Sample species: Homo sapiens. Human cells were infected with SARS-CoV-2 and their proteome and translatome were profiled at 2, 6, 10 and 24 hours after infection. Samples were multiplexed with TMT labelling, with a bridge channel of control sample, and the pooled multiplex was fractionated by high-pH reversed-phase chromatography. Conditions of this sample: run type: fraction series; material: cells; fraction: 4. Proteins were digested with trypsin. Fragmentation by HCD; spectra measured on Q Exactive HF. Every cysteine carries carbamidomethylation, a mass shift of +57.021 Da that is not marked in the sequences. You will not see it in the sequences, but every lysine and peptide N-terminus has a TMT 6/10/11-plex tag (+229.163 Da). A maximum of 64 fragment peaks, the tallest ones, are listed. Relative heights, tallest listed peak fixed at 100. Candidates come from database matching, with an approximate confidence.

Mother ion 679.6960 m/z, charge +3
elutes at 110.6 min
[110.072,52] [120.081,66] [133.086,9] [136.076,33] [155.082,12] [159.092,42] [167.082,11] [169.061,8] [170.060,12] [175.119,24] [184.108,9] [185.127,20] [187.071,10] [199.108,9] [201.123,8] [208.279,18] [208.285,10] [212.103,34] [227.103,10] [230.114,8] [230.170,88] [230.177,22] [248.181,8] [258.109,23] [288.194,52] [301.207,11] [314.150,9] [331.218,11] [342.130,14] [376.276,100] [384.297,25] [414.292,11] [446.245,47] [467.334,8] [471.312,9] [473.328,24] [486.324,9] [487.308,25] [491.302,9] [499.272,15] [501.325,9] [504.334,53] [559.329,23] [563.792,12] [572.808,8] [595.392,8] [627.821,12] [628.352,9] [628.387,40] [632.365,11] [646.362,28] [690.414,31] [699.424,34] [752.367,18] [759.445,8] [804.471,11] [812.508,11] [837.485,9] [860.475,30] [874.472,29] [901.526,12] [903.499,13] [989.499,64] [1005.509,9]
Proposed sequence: TDISLDDPNFWQK
P(correct): 0.99
Could also be: none close
PTMs: only the fixed ones
Error: +2.0 ppm
Intensity explained: 45%
Bonds covered: 11 of 12
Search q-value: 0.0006
Neutral mass: 2036.066 Da
Residues the ladder does not order: P8-N9
Annotated peaks: {"120.08": "immonium F", "159.09": "immonium W", "230.17": "cleaved tag", "331.22": "b1+", "376.28": "y1+", "446.25": "b2+", "486.32": "y2-H2O+", "487.31": "y2-NH3+", "504.33": "y2+", "559.33": "b3+", "628.35": "b4-H2O+", "646.36": "b4+", "690.41": "y3+", "759.45": "b5+", "837.49": "y4+", "874.47": "b6+", "989.50": "b7+"}